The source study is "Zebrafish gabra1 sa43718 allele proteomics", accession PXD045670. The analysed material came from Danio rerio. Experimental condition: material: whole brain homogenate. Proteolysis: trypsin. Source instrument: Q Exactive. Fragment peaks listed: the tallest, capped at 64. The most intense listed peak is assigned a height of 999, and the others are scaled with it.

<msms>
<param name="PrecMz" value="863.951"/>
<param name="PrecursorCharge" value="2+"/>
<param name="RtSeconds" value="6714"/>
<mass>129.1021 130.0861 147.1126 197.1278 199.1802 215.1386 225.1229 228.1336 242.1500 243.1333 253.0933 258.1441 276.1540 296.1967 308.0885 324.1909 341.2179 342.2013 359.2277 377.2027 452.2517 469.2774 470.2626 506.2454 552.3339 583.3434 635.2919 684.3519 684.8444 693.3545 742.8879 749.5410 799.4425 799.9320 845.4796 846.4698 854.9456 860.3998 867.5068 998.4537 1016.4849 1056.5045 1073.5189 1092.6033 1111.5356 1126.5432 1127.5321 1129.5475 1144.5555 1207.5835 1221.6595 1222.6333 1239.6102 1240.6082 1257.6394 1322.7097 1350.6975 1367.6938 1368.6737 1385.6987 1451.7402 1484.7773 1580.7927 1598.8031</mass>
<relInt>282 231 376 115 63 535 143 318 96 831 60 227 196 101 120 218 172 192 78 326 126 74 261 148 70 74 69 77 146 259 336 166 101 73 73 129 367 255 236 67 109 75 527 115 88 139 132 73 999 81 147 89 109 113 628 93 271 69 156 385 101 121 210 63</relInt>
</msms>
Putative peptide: ELVQIAGRPQEETEK (prob. 99%)
Source protein: Protein phosphatase 1G (ppm1g, F1QJE5) | Species: Danio rerio | Order not fixed by the main ion series: E1-L2, G7-R8, P9-Q10
Marked peaks: 1144.5555 is y10 | 243.1333 is b2 | 1257.6394 is y11 | 215.1386 is a2 | 1073.5189 is y9 | 1385.6987 is y12 | 147.1126 is y1 | 854.9456 is precursor-18^2 | 742.8879 is y13^2 | 377.2027 is y3 | 228.1336 is internal VQ | 129.1021 is y1-18 | 1350.6975 is b12 | 470.2626 is b4 | 693.3545 is y12^2 | 860.3998 is y7 | 867.5068 is b8 | 130.0861 is y1-17 | 258.1441 is y2-18 | 324.1909 is b3-18 | 1580.7927 is b14 | 276.1540 is y2 | 342.2013 is b3 | 341.2179 is internal LVQ | 1368.6737 is y12-17 | 506.2454 is y4 | 1221.6595 is b11 | 684.8444 is y12-17^2 | 225.1229 is b2-18 | 1126.5432 is y10-18 | 1127.5321 is y10-17 | 452.2517 is b4-18 | 1484.7773 is y13 | 1092.6033 is b10 | 1240.6082 is y11-17 | 1451.7402 is b13 | 242.1500 is internal QI | 1322.7097 is a12 | 684.3519 is y12-18^2 | 1056.5045 is y9-17 | 583.3434 is b5 | 1367.6938 is y12-18 | 635.2919 is y5